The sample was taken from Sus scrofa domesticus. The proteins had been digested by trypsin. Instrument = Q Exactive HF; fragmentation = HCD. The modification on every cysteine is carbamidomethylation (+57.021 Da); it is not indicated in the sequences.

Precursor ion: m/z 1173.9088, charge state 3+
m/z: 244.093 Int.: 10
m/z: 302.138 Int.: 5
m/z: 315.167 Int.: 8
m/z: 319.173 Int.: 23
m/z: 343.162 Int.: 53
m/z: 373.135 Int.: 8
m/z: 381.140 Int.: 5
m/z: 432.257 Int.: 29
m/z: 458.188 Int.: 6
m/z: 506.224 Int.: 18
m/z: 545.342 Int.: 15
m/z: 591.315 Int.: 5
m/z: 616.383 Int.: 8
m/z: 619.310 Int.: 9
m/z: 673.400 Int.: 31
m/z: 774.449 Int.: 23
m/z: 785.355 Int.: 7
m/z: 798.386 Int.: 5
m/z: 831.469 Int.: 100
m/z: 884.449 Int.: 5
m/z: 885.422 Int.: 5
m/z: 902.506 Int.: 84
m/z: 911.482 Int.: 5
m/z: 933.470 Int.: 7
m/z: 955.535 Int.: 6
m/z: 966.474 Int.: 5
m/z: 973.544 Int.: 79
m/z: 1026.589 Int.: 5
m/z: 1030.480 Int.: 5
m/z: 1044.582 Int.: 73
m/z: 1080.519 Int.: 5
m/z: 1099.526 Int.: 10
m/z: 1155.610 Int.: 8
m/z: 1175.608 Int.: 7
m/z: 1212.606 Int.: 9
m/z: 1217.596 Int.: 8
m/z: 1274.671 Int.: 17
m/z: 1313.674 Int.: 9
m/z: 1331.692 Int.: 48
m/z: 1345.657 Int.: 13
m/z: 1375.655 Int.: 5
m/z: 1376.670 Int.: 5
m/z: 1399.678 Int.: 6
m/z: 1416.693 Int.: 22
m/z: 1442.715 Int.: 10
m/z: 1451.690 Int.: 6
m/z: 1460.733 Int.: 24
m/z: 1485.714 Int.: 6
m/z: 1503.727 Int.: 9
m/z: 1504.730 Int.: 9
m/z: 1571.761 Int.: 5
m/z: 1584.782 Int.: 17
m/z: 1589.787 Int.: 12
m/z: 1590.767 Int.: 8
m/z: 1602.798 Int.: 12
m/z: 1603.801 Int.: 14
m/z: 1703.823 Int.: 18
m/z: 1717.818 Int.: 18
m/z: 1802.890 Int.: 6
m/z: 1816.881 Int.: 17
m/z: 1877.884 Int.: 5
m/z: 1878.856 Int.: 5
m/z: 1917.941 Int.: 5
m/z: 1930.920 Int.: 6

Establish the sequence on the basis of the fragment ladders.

Taking the precursor at m/z 1173.9088 with its charge of 3+, we get a neutral mass of 3518.705 Da.

y ions in order from the C-terminus, measured from water plus a proton (19.018):
y? 319.173: +300.155 = residues left unassigned
y? 432.257: +113.084 = L/I
y? 545.342: +113.085 = L/I
y? 616.383: +71.041 = A
y? 673.400: +57.017 = G
y? 774.449: +101.049 = T
y? 831.469: +57.020 = G
y? 902.506: +71.037 = A
y? 973.544: +71.038 = A
y? 1044.582: +71.038 = A
y? 1274.671: +230.089 = a gap (could be E + T, or M + V, in either order)
y? 1331.692: +57.021 = G
y? 1460.733: +129.041 = E
y? 1589.787: +129.054 = E
y? 1703.823: +114.036 = N
y? 1802.890: +99.067 = V
From: last y ion; to: whole peptide (MH+); difference: 1716.82 = residues left unassigned

b ladder from the N-terminus, baseline proton = 1.007:
b? 343.162: +342.155 = residues left unassigned
b? 506.224: +163.062 = Y
b? 619.310: +113.086 = L/I
b? 933.470: +314.160 = a gap (could be K + W, in either order)
b? 1217.596: +284.126 = a gap (could be F + H, in either order)
b? 1345.657: +128.061 = Q
b? 1416.693: +71.036 = A
b? 1503.727: +87.034 = S
b? 1602.798: +99.071 = V
b? 1717.818: +115.020 = D
b? 1816.881: +99.063 = V
b? 1930.920: +114.039 = N

Partial sequence: [342.155 Da]YL[314.160 Da][284.126 Da]QASVDVNEEG[230.089 Da]AAAGTGALL[300.155 Da]. Read L as L or I.

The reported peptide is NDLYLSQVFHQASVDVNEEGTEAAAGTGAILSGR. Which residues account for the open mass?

342.155 = NDL (calculated 342.154)
314.160 = SQV (calculated 314.159)
284.126 = FH (calculated 284.127)
230.089 = TE (calculated 230.090)
300.155 = SGR (calculated 300.155)
The whole peptide comes to 3518.691 Da, against 3518.705 measured.

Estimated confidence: secure, 99%
Interpreted peaks: 244.093 = int(NE), 315.167 = a3+, 319.173 = y3+, 343.162 = b3+, 373.135 = int(NEE), 432.257 = y4+, 458.188 = int(DVNE), 506.224 = b4+, 545.342 = y5+, 591.315 = a5+, 616.383 = y6+, 619.310 = b5+, 673.400 = y7+, 774.449 = y8+, 831.469 = y9+, 902.506 = y10+, 933.470 = b8+, 955.535 = y11-H2O+, 973.544 = y11+, 1044.582 = y12+, 1155.610 = y13-H2O+, 1217.596 = b10+, 1274.671 = y14+, 1313.674 = y15-H2O+, 1331.692 = y15+, 1345.657 = b11+, 1399.678 = b12-NH3+, 1416.693 = b12+, 1442.715 = y16-H2O+, 1460.733 = y16+, 1485.714 = b13-H2O+, 1503.727 = b13+, 1504.730 = b13+ M+1, 1571.761 = y17-H2O+, 1584.782 = b14-H2O+, 1589.787 = y17+, 1602.798 = b14+, 1603.801 = b14+ M+1, 1703.823 = y18+, 1717.818 = b15+, 1802.890 = y19+, 1816.881 = b16+, 1930.920 = b17+